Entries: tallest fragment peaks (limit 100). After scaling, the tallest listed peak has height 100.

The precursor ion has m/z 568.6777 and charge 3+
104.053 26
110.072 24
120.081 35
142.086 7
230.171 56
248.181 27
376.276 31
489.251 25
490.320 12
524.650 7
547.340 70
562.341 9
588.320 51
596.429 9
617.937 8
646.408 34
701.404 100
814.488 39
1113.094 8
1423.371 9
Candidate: [+229.1629]-GSDVIIMLVGNK[+229.1629]
Conf.: firm
Other possibilities: none close
Molecular formula: C70[13C]8H136N16[15N]2O21S | Precursor error: +3.3 ppm | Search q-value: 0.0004 | Precursor neutral mass: 1703.011 Da | Residues whose order the peaks leave open: G1-D3, M7-L8
Peak labels: 104.053 imm M, 230.171 whole tag, 376.276 y1, 489.251 b3, 490.320 y2, 547.340 y3, 588.320 b4, 646.408 y4, 701.404 b5, 814.488 b6

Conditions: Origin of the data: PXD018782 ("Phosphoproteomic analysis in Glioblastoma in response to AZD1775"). The sample was obtained from Homo sapiens. Proteins were cut into peptides with trypsin. Fragment ions were generated by HCD.